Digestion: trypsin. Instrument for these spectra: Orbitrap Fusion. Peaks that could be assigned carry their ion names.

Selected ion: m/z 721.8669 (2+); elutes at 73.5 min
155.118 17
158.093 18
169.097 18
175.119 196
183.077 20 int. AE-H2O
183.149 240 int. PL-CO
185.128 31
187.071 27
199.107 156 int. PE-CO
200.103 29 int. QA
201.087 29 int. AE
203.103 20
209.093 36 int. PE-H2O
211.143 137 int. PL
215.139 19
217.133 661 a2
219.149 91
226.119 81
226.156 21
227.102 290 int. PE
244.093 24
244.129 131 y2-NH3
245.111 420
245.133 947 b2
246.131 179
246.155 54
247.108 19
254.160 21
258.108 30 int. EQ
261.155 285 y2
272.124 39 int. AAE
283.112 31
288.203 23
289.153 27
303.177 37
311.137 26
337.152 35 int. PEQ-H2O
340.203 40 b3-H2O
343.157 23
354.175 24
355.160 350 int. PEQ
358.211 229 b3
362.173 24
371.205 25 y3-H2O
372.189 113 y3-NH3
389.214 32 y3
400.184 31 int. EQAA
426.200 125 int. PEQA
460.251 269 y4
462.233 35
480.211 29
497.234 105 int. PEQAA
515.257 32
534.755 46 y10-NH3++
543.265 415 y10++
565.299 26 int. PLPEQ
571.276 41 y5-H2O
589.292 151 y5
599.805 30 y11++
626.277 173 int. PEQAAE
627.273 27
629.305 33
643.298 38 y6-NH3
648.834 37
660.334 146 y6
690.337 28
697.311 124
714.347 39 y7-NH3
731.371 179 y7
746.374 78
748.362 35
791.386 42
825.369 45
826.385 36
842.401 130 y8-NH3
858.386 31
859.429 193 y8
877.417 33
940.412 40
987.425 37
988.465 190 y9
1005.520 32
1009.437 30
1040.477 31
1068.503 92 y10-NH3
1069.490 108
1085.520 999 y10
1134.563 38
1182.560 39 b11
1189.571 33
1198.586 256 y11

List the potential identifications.
FPLPEQAAEAQNK
P(correct): 0.99
Not ruled out: none

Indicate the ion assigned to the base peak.
m/z 1085.520, ion y10, the last 10 residues (PEQAAEAQNK), charge 1+.